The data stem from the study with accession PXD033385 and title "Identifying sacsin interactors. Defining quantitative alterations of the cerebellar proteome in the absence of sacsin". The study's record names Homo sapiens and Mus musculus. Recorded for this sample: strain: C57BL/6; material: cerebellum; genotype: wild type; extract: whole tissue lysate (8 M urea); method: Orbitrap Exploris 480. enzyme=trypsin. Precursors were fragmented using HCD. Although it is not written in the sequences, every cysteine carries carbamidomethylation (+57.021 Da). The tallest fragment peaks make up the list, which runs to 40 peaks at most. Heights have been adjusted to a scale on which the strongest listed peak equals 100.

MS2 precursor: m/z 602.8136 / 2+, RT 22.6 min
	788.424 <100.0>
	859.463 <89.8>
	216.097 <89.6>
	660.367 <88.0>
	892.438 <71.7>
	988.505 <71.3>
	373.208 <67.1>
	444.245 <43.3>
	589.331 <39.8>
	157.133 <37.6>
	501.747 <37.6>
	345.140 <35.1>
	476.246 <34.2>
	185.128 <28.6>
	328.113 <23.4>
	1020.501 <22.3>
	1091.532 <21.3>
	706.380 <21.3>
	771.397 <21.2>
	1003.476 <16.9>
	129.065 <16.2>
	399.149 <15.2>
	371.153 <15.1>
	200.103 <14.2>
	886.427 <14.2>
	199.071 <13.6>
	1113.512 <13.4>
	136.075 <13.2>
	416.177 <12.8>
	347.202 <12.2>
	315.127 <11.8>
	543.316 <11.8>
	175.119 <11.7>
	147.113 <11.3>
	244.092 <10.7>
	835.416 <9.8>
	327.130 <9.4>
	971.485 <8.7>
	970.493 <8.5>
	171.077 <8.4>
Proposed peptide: LAQGEYVAPEK
Reliability: 99%
Mods: none
Chemical formula: C54H85N13O18
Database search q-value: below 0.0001
Order taken from the database: P9-E10
Marked peaks:
  147.113 y(1)+
  373.208 y(3)+
  444.245 y(4)+
  543.316 y(5)+
  706.380 y(6)+
  835.416 y(7)+
  892.438 y(8)+
  1020.501 y(9)+
  1091.532 y(10)+
  185.128 b(2)+
  1003.476 y(9)-NH3+
  501.747 y(9)-H2O++
  157.133 a(2)+
  315.127 internal QGE
  136.075 imm(Y)
Another precursor seems to contribute: TNEAQAIETAR, 2+, precursor 602.30. Ions: y(1)+ 175.119, b(2)+ 216.097, b(3)+ 345.140, y(3)+ 347.202, b(4)+ 416.177, y(4)+ 476.246, y(5)+ 589.331, y(6)+ 660.367, y(7)+ 788.424, y(8)+ 859.463, y(9)+ 988.505